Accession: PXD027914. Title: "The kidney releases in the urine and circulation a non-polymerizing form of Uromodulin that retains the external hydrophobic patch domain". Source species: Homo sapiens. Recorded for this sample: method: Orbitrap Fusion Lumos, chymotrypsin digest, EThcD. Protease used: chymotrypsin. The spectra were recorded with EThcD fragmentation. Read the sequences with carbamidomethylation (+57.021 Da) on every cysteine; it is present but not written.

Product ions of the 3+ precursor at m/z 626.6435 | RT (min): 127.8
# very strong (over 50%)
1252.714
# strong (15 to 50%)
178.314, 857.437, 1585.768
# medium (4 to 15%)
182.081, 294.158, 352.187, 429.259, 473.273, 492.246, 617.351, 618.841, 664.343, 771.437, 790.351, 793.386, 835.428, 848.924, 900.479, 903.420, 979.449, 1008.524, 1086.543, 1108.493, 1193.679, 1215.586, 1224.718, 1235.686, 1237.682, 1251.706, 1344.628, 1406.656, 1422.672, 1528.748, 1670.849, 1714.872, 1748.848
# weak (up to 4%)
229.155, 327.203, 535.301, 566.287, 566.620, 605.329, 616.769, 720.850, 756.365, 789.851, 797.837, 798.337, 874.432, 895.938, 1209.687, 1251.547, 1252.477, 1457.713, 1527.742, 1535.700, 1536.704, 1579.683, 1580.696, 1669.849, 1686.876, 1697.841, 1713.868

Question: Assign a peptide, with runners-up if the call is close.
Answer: NLVEQLGEADEELAGKY
Confidence: confident

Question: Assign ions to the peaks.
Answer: 182.081 y1, 294.158 z2, 327.203 b3, 352.187 z3+H, 473.273 c4, 535.301 z5, 664.343 z6, 771.437 c7, 793.386 z7, 848.924 b16++, 857.437 c16++, 874.432 z16++, 900.479 c8, 979.449 z9, 1086.543 c10, 1108.493 z10, 1215.586 c11, 1344.628 c12, 1406.656 z13, 1422.672 y13, 1457.713 c13, 1527.742 c14-H, 1528.748 c14, 1535.700 z14, 1536.704 z14+H, 1585.768 c15, 1713.868 c16, 1714.872 c16 isotope

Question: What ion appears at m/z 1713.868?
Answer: Assignment for m/z 1713.868: c16, i.e. the first 16 residues (NLVEQLGEADEELAGK), charge 1+.

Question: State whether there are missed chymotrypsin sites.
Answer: Uncut after L2, L6 and L13; total 3.

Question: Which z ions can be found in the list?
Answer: z2, z5, z6, z7, z9, z10, z13, z14 and z16.

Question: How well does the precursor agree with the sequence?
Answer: Computed m/z 626.6424, giving +1.7 ppm error.